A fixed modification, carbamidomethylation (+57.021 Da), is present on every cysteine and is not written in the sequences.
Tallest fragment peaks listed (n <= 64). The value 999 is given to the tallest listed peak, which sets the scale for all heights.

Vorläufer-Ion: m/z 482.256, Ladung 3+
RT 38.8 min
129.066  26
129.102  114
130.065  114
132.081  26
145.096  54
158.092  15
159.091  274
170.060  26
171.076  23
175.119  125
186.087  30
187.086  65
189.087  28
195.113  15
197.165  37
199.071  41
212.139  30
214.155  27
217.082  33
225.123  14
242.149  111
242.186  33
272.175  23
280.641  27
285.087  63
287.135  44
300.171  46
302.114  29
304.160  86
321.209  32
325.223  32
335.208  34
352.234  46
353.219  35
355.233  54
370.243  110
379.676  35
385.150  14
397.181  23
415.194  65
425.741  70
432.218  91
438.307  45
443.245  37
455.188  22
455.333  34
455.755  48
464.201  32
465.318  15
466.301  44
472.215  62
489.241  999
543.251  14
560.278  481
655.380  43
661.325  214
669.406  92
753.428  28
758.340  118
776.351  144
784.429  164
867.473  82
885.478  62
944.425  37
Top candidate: KLQLWDTAGQER 0.35; alternatively KLQIWDTAGQER 0.30; alternatively KIQLWDTAGQER 0.30
The I/L forms fit the peaks equally well.
Annotated peaks (first sequence):
129.066  26 AG internal
129.102  114 none
130.065  114 none
132.081  26 none
145.096  54 none
158.092  15 y(1)-NH3
159.091  274 imm. W
170.060  26 none
171.076  23 none
175.119  125 y(1)
186.087  30 GQ internal
187.086  65 none
189.087  28 DT-CO internal
195.113  15 none
197.165  37 none
199.071  41 DT-H2O internal
212.139  30 none
214.155  27 LQ-CO internal
217.082  33 DT internal
225.123  14 none
242.149  111 LQ internal
242.186  33 b(2)
272.175  23 LW-CO internal
280.641  27 y(5)(2+)
285.087  63 none
287.135  44 y(2)-NH3
300.171  46 LW internal
302.114  29 WD internal
304.160  86 y(2)
321.209  32 none
325.223  32 none
335.208  34 b(5)(2+)
352.234  46 b(3)-H2O
353.219  35 b(3)-NH3
355.233  54 LQL internal
370.243  110 b(3)
379.676  35 y(7)-H2O(2+)
385.150  14 none
397.181  23 none
415.194  65 y(3)-NH3
425.741  70 none
432.218  91 y(3)
438.307  45 none
443.245  37 b(7)(2+)
455.188  22 none
455.333  34 none
455.755  48 none
464.201  32 none
465.318  15 b(4)-H2O
466.301  44 b(4)-NH3
472.215  62 y(4)-NH3
489.241  999 y(4)
543.251  14 y(5)-NH3
560.278  481 y(5)
655.380  43 none
661.325  214 y(6)
669.406  92 b(5)
753.428  28 none
758.340  118 y(7)-H2O
776.351  144 y(7)
784.429  164 b(6)
867.473  82 b(7)-H2O
885.478  62 b(7)
944.425  37 y(8)-H2O

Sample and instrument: Organism of origin: Homo sapiens. Spectra were acquired by HCD fragmentation.